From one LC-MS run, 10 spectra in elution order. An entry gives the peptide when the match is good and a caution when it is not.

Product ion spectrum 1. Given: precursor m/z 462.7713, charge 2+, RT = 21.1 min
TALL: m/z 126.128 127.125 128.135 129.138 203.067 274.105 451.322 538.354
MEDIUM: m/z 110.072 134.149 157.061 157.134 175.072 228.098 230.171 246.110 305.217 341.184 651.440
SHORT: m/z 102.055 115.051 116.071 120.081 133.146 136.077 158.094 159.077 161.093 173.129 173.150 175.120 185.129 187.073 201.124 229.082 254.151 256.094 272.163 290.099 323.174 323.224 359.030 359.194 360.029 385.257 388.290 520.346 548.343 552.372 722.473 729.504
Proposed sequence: DSALILHR
Posterior probability: 0.75
Fragment matches:
175.120	y(1) +R
538.354	y(4) +ILH
651.440	y(5) +L
722.473	y(6) +A
203.067	b(2) +DS
274.105	b(3) +A
158.094	y(1)-NH3
256.094	b(3)-H2O
175.072	a(2)
246.110	a(3)
157.134	int. AL-CO
159.077	int. SA
185.129	int. AL
254.151	int. SAL-H2O
272.163	int. SAL
110.072	Imm-H

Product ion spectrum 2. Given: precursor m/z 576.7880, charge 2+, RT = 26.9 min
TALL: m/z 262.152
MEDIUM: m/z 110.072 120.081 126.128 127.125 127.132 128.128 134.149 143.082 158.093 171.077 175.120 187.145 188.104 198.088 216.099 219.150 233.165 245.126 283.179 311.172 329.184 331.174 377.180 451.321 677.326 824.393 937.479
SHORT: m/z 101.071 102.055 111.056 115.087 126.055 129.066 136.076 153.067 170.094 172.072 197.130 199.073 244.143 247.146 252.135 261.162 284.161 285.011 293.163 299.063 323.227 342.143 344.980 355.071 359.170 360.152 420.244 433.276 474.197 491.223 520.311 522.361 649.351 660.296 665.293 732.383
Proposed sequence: NTLFVSNN(deam)SR
Posterior probability: 0.99
PTMs: deamidation on N8; Residues the ladder does not order: N1-T2, V5-S6
Fragment matches:
175.120	y(1) +R
262.152	y(2) +S
377.180	y(3) +N(deam)
491.223	y(4) +N
677.326	y(6) +VS
824.393	y(7) +F
937.479	y(8) +L
216.099	b(2) +NT
329.184	b(3) +L
158.093	y(1)-NH3
244.143	y(2)-H2O
245.126	y(2)-NH3
359.170	y(3)-H2O
360.152	y(3)-NH3
474.197	y(4)-NH3
660.296	y(6)-NH3
198.088	b(2)-H2O
199.073	b(2)-NH3
311.172	b(3)-H2O
188.104	a(2)
219.150	int. FV-CO
233.165	int. LF-CO
247.146	int. FV
261.162	int. LF
120.081	Imm-F

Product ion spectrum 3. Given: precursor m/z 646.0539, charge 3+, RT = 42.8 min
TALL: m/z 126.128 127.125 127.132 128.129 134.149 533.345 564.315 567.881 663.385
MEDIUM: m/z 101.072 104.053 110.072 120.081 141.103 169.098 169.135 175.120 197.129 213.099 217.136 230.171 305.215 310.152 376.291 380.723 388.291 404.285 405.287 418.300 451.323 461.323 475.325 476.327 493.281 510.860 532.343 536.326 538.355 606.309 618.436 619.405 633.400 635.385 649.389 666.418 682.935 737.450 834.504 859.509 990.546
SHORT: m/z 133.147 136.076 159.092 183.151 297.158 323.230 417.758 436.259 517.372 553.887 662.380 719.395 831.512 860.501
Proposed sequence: no reliable match

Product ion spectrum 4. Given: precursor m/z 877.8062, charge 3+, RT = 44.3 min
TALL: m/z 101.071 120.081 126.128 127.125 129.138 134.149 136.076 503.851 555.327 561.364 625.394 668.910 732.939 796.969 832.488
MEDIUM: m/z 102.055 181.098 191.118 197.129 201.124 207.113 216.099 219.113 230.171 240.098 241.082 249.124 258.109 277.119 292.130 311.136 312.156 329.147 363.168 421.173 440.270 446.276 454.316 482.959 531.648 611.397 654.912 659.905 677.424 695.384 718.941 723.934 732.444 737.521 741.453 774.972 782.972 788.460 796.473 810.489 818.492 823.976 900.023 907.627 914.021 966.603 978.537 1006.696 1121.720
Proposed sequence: LQDTNNFFGAGQSKRPPKLGQIGR as its M+2 isotope
Posterior probability: 0.20
Could also be: LQ(deam)DTNNFFGAGQSKRPPKLGQIGR as its M+1 isotope (prob. 0.10); LQDTN(deam)NFFGAGQSKRPPKLGQIGR as its M+1 isotope (prob. 0.10); LQDTNN(deam)FFGAGQSKRPPKLGQIGR as its M+1 isotope (prob. 0.10)
A deamidated peptide is hard to tell from a heavier isotope of the unmodified one.
Fragment matches (best match):
625.394	y(11)^2
668.910	y(12)^2 +S
732.939	y(13)^2 +Q
796.969	y(15)^2 +AG
659.905	y(12)-H2O^2
723.934	y(13)-H2O^2
788.460	y(15)-NH3^2
101.071	Imm-Q
120.081	Imm-F

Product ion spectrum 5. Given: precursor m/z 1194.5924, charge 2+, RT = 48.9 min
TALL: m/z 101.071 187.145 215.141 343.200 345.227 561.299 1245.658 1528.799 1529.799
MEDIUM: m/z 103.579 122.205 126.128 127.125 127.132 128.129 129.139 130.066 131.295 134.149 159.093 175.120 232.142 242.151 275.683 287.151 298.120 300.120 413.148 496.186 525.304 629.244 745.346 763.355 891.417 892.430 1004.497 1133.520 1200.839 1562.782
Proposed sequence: TLQWDTDPSVLQLQSDSELGR
Posterior probability: 0.99
PTMs: none; Residues the ladder does not order: T1-L2, W4-T6, P8-V10, L11-Q12, S15-D16, S17-E18
Fragment matches:
175.120	y(1) +R
232.142	y(2) +G
345.227	y(3) +L
561.299	y(5) +SE
763.355	y(7) +SD
891.417	y(8) +Q
1004.497	y(9) +L
1245.658	y(11) +LQ
1528.799	y(14) +PSV
215.141	b(2) +TL
343.200	b(3) +Q
745.346	b(6) +WDT
187.145	a(2)
242.151	int. LQ
300.120	int. DPS
525.304	int. PSVLQ
101.071	Imm-Q
159.093	Imm-W
1529.799	y(14)+i

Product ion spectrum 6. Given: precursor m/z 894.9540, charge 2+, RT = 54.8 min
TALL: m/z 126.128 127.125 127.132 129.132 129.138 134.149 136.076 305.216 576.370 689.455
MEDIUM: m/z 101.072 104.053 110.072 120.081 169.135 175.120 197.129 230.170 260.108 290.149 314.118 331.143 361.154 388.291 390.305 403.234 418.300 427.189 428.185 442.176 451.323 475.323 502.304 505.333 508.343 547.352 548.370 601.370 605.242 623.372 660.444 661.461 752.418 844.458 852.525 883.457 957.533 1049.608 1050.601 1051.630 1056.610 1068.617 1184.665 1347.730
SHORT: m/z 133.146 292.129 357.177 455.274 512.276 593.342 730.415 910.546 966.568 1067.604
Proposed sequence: QAMQ(-nh3)YQVLNEVVIDR
Posterior probability: 0.65
Could also be: Q(-nh3)AMQYQVLNEVVIDR (prob. 0.10)
The fragments leave the site open.
Fragment matches (best match):
175.120	y(1) +R
290.149	y(2) +D
403.234	y(3) +I
502.304	y(4) +V
601.370	y(5) +V
730.415	y(6) +E
844.458	y(7) +N
957.533	y(8) +L
1056.610	y(9) +V
1184.665	y(10) +Q
1347.730	y(11) +Y
331.143	b(3) +QAM
442.176	b(4) +Q(-nh3)
605.242	b(5) +Y
314.118	b(3)-NH3
101.072	a(1)
357.177	int. LNE
104.053	Imm-M
136.076	Imm-Y

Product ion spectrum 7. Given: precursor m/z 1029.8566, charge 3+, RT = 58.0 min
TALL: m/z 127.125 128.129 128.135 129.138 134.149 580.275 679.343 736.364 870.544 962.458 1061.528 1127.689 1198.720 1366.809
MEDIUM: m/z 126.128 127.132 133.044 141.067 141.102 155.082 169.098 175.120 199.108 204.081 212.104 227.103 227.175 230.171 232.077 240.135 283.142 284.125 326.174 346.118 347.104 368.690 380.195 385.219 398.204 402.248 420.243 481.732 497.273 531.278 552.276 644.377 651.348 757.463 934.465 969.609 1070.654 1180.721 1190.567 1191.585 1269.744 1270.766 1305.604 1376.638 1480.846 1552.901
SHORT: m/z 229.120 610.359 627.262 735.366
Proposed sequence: GPQVPAGEPTQEASGATATKAGM(ox)N(deam)RVFLQR as its M+1 isotope
Posterior probability: 0.30
Could also be: GPQVPAGEPTQEASGATATKAGM(ox)NRVFLQR as its M+2 isotope (prob. 0.15); GPQVPAGEPTQEASGATATKAGM(ox)NRVFLQ(deam)R as its M+1 isotope (prob. 0.10)
A deamidated peptide is hard to tell from a heavier isotope of the unmodified one.
Fragment matches (best match):
175.120	y(1) +R
155.082	b(2) +GP
283.142	b(3) +Q
736.364	b(8)
934.465	b(10) +PT

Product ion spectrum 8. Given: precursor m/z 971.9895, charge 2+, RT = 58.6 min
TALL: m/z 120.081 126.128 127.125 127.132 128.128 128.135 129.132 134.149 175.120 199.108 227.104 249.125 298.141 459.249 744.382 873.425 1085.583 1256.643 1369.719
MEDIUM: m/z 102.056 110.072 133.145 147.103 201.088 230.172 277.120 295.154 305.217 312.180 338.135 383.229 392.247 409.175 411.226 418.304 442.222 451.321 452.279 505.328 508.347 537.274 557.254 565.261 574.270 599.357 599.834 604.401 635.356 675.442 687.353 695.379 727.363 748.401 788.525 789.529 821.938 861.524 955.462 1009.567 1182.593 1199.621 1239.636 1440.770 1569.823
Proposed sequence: FEPEALGNLVEGLDFHR
Posterior probability: 0.99
PTMs: none; Peptide ends: one end was not made by the enzyme; Residues the ladder does not order: F1-E2, A5-L6, L9-V10
Fragment matches:
175.120	y(1) +R
312.180	y(2) +H
459.249	y(3) +F
574.270	y(4) +D
687.353	y(5) +L
744.382	y(6) +G
873.425	y(7) +E
1085.583	y(9) +LV
1199.621	y(10) +N
1256.643	y(11) +G
1440.770	y(13) +AL
1569.823	y(14) +E
277.120	b(2) +FE
1369.719	b(13)
295.154	y(2)-NH3
442.222	y(3)-NH3
557.254	y(4)-NH3
727.363	y(6)-NH3
955.462	y(8)-NH3
1182.593	y(10)-NH3
249.125	a(2)
298.141	int. PEA
411.226	int. PEAL
102.056	Imm-E
110.072	Imm-H
120.081	Imm-F

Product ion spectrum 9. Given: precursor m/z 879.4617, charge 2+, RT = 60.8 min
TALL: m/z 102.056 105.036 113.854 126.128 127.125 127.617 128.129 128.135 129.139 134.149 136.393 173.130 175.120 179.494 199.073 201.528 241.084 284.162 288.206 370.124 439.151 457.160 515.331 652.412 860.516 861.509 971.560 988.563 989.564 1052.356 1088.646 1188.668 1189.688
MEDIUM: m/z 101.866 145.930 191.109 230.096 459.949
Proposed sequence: Q(-nh3)EESITVQTMINILR
Posterior probability: 0.70
Fragment matches:
175.120	y(1) +R
288.206	y(2) +L
515.331	y(4) +NI
860.516	y(7) +TMI
988.563	y(8) +Q
1188.668	y(10) +TV
241.084	b(2) +Q(-nh3)E
370.124	b(3) +E
457.160	b(4) +S
439.151	b(4)-H2O
102.056	Imm-E
989.564	y(8)+i

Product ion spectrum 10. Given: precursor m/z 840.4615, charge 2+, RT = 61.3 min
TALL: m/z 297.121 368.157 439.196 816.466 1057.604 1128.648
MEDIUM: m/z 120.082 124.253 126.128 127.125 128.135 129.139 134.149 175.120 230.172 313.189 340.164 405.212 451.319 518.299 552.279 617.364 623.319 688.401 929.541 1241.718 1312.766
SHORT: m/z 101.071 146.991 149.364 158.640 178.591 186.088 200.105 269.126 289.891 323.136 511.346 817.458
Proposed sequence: QGQ(-nh3)AALAQLQAVLTER
Posterior probability: 0.60
Could also be: Q(-nh3)GQAALAQLQAVLTER (prob. 0.10)
The fragments leave the site open.
Fragment matches (best match):
175.120	y(1) +R
405.212	y(3) +TE
518.299	y(4) +L
617.364	y(5) +V
688.401	y(6) +A
816.466	y(7) +Q
929.541	y(8) +L
1057.604	y(9) +Q
1128.648	y(10) +A
1241.718	y(11) +L
1312.766	y(12) +A
186.088	b(2) +QG
297.121	b(3) +Q(-nh3)
368.157	b(4) +A
439.196	b(5) +A
552.279	b(6) +L
623.319	b(7) +A
101.071	a(1)
269.126	a(3)
340.164	a(4)
200.105	int. AQ
313.189	int. LAQ

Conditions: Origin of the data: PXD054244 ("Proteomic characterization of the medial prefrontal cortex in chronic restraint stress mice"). Material from Mus musculus was analysed. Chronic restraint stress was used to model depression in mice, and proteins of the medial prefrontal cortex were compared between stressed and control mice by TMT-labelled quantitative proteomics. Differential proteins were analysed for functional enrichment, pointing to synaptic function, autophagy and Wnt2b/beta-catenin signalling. The sample: material: medial prefrontal cortex. Digestion enzyme: trypsin. These spectra were measured on Orbitrap Fusion Lumos.